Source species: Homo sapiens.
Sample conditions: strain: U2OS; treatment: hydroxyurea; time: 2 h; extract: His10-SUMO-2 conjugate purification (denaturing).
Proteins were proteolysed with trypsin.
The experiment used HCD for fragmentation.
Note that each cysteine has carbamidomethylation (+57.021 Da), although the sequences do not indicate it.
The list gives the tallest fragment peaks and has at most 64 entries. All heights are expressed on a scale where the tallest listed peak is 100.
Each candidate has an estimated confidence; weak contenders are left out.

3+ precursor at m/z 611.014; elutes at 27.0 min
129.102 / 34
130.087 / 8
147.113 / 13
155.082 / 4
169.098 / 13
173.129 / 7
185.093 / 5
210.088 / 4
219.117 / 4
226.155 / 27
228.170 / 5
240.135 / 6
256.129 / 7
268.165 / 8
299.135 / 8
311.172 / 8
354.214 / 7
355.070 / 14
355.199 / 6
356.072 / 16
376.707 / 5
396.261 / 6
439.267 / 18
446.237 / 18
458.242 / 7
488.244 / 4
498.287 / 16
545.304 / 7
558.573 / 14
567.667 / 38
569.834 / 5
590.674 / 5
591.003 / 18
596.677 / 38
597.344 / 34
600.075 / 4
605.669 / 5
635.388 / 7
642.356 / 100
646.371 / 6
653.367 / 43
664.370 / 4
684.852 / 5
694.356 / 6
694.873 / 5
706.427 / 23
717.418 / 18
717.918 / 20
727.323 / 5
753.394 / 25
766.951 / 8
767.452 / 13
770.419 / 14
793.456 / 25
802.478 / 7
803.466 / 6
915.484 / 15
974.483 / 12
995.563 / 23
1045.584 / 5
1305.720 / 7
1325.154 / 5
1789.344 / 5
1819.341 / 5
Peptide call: [+43.0058]-SPAVKPAAAPKQPVGGGQK
Confidence: 99%
Chemical formula: C80H135N25O24 | Matched intensity: 53% | Bonds covered: 11 of 18 | Protein: Nucleolar and coiled-body phosphoprotein 1 (NOLC1, Q14978) | Organism: Homo sapiens
Marked peaks: y1 at 147.11 | y5 at 446.24 | y6 at 545.30 | y7 at 642.36 | y8 at 770.42 | y10 at 995.56 | y10^2 at 498.29 | y14 at 1305.72 | y14^2 at 653.37 | y15^2 at 717.42 | y16^2 at 766.95 | y17^2 at 802.48 | y18^3 at 567.67 | b3 at 299.14 | y1-18 at 129.10 | y1-17 at 130.09 | y8-17 at 753.39 | b2-18 at 210.09 | int. PAA at 240.14 | int. PAV at 268.17 | int. PAAA at 311.17 | int. PKQ at 354.21 | int. PAVK at 396.26 | y15^2 iso1 at 717.92 | y16^2 iso1 at 767.45